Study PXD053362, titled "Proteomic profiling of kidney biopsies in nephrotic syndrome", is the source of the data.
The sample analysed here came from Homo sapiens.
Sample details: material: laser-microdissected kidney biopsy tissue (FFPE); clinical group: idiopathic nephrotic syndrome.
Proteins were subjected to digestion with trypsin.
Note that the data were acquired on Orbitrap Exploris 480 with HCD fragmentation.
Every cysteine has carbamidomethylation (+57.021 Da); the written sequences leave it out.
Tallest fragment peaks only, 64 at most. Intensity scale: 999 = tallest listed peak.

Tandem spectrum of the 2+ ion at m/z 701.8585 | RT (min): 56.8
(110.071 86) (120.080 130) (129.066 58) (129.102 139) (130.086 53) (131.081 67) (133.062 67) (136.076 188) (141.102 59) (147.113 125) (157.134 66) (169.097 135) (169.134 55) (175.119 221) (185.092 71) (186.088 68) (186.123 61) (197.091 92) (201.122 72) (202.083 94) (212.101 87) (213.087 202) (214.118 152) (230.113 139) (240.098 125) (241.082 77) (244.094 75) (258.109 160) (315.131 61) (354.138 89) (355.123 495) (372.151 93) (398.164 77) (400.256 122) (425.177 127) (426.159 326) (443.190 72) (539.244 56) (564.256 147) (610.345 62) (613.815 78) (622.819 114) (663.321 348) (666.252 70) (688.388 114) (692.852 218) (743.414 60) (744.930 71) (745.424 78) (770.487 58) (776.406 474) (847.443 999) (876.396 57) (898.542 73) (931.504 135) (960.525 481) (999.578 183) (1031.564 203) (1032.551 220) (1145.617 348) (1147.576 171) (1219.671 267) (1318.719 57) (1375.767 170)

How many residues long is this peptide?
It contains 13 residues.

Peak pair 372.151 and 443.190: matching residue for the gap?
A difference of 71.039 is observed; it matches alanine (A), residue mass 71.037.

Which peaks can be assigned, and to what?
y1 (175.119) | y5 (564.256) | y6 (663.321) | y7 (776.406) | y8 (847.443) | y9 (960.525) | y10 (1031.564) | y11 (1145.617) | b2 (258.109) | b3 (372.151) | b4 (443.190) | b2-18 (240.098) | b2-17 (241.082) | b3-18 (354.138) | b3-17 (355.123) | b4-18 (425.177) | b4-17 (426.159) | b5-17 (539.244) | a2 (230.113) | parent-18^2 (692.852) | NA internal (186.088) | NS internal (202.083) | EN internal (244.094) | ENA internal (315.131)

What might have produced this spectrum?
QENALAIVNSGMR
Match probability: 99%
Other possibilities: none found
Looks chimeric with: VNNSSLIGVGYTQTLRPGVK, 3+, precursor 701.72. Ions: y1 (147.113) | b2 (214.118) | y4 (400.256) | y7 (770.487) | y8 (898.542) | y11 (1219.671) | y13 (1375.767)